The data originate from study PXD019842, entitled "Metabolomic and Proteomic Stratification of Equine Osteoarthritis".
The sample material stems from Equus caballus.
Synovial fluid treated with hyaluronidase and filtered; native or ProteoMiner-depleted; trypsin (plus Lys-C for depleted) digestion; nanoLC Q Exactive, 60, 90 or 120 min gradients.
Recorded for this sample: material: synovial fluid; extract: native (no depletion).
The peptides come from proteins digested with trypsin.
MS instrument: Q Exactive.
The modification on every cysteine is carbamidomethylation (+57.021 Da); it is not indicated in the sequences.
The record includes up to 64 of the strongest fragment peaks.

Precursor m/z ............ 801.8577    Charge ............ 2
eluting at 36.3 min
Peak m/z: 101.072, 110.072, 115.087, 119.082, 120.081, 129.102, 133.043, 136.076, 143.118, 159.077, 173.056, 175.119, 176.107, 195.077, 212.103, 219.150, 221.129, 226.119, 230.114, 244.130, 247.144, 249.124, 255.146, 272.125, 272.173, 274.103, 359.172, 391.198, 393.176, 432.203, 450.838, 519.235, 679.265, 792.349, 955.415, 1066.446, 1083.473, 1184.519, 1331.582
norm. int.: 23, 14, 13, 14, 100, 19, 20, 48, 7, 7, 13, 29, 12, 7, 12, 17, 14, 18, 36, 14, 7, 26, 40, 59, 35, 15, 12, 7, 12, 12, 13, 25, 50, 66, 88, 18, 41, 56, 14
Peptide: GDVFTQYICSCPR [0.99]
Modified residues: only the fixed ones; Precursor error: +2.6 ppm; Backbone bonds with an ion: 11 of 12; Observed mass: 1601.701 Da; Order taken from the database: G1-D2
Peak identities:
* 175.12 = y1
* 272.17 = y2
* 432.20 = y3
* 519.24 = y4
* 679.27 = y5
* 792.35 = y6
* 955.42 = y7
* 1083.47 = y8
* 1184.52 = y9
* 1331.58 = y10
* 173.06 = b2
* 272.13 = b3
* 255.15 = y2-NH3
* 244.13 = a3
* 212.10 = TQ-H2O internal
* 219.15 = VF-CO internal
* 221.13 = FT-CO internal
* 230.11 = TQ internal
* 247.14 = VF internal
* 249.12 = FT internal
* 393.18 = TQY internal
* 101.07 = Q immonium
* 120.08 = F immonium
* 133.04 = C(cam) immonium
* 136.08 = Y immonium